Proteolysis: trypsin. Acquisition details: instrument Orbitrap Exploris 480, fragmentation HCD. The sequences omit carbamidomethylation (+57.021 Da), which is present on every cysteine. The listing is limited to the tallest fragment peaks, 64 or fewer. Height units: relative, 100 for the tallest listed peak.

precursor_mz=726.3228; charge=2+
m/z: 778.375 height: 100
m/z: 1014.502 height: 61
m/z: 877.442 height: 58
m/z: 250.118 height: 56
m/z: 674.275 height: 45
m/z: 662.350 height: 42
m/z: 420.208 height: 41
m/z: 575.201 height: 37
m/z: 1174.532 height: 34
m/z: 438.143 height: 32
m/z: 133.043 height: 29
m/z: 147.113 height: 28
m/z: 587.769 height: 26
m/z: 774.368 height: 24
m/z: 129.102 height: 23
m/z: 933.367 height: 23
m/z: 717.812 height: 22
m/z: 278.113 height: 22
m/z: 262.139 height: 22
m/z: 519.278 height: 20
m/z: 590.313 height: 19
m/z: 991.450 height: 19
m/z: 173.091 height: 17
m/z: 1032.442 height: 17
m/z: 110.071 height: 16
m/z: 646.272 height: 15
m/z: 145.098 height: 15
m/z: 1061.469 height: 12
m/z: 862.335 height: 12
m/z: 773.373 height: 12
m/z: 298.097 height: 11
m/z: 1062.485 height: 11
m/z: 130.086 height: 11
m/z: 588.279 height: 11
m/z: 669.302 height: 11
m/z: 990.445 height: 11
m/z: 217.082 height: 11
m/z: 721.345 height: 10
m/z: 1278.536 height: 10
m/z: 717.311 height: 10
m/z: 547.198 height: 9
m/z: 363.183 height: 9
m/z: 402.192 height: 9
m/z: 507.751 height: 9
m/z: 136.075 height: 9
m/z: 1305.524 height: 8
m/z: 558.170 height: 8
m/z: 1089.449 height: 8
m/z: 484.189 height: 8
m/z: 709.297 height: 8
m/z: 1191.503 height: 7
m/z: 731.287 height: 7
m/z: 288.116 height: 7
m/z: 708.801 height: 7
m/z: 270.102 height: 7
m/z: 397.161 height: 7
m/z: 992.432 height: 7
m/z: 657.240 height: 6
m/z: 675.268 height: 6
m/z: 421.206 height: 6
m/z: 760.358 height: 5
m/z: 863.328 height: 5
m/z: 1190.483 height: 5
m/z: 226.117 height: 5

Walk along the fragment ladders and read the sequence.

The neutral mass is 1450.631 Da for the 2+ precursor at m/z 726.3228.

y ladder, starting at 19.018 for water plus a proton, read from the C-terminus:
y1 147.113: +128.095 = K
y2 262.139: +115.026 = D
y3 363.183: +101.044 = T
y4 420.208: +57.025 = G
y5 519.278: +99.070 = V
y6 590.313: +71.035 = A
y7 721.345: +131.032 = M
y8 778.375: +57.030 = G
y9 877.442: +99.067 = V
y10 1014.502: +137.060 = H
y11 1174.532: +160.030 = C(+57.02)
Intact peptide (MH+) less the final y ion: 277.11 = possibly N + Y

b series, N-terminal end first, starting from the mass of a proton (1.007):
b2 278.113: +277.106 = possibly N + Y
b3 438.143: +160.030 = C(+57.02)
b4 575.201: +137.058 = H
b5 674.275: +99.074 = V
b6 731.287: +57.012 = G
b7 862.335: +131.048 = M
b8 933.367: +71.032 = A
b9 1032.442: +99.075 = V
b10 1089.449: +57.007 = G
b12 1305.524: +216.075 = possibly D + T, or E + S
MH+ minus water minus the last b ion: 128.10 = K

That gives <277.106>CHVGMAVGTDK; these steps do not settle the rest.

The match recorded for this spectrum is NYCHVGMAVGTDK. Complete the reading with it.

- NY: calculated 277.106, observed 277.106
The peptide's calculated mass is 1450.633 Da.

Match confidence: 99%
Peak assignments:
  147.113 y1
  262.139 y2
  363.183 y3
  420.208 y4
  519.278 y5
  590.313 y6
  721.345 y7
  778.375 y8
  877.442 y9
  1014.502 y10
  507.751 y10^2
  1174.532 y11
  587.769 y11^2
  669.302 y12^2
  278.113 b2
  438.143 b3
  575.201 b4
  674.275 b5
  731.287 b6
  862.335 b7
  933.367 b8
  1032.442 b9
  1089.449 b10
  1305.524 b12
  129.102 y1-18
  130.086 y1-17
  402.192 y4-18
  760.358 y8-18
  558.170 b4-17
  657.240 b5-17
  250.118 a2
  646.272 a5
  1061.469 a10
  717.311 p-18^2
  717.812 p-17^2
  217.082 int TD
  270.102 int CH-28
  298.097 int CH
  110.071 imm H
  133.043 imm C(cam)
  136.075 imm Y